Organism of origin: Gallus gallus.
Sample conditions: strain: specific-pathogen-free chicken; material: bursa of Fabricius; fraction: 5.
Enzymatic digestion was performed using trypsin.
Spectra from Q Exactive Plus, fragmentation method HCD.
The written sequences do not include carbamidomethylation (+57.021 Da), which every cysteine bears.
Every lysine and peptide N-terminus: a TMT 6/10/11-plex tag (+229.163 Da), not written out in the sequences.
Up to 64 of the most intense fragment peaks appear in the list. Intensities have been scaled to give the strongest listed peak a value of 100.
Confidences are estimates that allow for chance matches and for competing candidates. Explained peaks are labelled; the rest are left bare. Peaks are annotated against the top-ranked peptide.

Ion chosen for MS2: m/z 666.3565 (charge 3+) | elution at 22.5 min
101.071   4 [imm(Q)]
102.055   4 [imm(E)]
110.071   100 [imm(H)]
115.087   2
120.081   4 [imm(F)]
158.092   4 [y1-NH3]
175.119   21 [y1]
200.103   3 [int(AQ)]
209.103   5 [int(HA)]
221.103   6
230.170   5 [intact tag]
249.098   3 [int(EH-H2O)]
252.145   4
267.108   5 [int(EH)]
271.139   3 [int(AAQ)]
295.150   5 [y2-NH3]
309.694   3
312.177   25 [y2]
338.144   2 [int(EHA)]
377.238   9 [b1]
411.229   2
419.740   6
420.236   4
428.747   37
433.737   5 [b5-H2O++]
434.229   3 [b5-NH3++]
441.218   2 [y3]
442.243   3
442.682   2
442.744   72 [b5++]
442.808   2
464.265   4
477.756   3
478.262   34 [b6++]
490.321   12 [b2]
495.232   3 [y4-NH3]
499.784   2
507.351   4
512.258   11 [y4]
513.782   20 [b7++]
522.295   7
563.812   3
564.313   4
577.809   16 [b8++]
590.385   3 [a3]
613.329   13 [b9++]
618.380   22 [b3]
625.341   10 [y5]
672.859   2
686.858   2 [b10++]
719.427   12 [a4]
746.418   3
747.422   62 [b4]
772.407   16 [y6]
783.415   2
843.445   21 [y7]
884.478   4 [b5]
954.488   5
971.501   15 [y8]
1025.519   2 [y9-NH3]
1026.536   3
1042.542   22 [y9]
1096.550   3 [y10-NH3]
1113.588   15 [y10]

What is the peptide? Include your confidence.
FLQEHAAQAFLAEHR
Estimated confidence: 99%

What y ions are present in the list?
y1, y2, y3, y4, y5, y6, y7, y8, y9 and y10.